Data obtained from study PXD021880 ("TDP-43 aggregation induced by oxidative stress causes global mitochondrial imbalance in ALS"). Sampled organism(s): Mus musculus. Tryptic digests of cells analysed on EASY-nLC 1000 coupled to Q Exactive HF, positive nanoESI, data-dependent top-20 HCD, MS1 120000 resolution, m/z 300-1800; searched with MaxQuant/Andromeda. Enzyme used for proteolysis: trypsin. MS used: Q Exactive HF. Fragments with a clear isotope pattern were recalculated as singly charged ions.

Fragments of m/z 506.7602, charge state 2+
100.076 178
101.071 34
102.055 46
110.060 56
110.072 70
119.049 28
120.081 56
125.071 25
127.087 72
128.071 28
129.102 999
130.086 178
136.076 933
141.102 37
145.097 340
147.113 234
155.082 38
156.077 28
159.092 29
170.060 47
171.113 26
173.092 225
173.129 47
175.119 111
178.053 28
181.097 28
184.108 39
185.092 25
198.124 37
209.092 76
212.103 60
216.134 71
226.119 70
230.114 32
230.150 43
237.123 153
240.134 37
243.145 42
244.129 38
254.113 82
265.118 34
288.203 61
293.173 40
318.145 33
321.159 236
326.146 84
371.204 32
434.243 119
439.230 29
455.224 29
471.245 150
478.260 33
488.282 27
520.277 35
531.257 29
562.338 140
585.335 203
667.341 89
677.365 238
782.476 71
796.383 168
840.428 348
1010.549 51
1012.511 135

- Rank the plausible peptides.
  ATYDKLC(+71.04)K
Confidence: fairly confident, 90%

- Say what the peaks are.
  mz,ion
129.102,y1-H2O+
136.076,immonium Y
840.428,y6+
145.097,a2+
677.365,y5+
321.159,y2+
147.113,y1+
173.092,b2+
130.086,y1-NH3+
237.123,int(TY-CO)
471.245,y7++
562.338,y4+
1012.511,precursor+
434.243,y3+
216.134,int(DK-CO)
155.082,b2-H2O+
244.129,int(DK)
520.277,int(YDKL)
265.118,int(TY)
318.145,b3-H2O+
531.257,int(DKLC(+71.04))

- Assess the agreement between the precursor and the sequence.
  Theory gives m/z 506.7602; the error is then -0.1 ppm.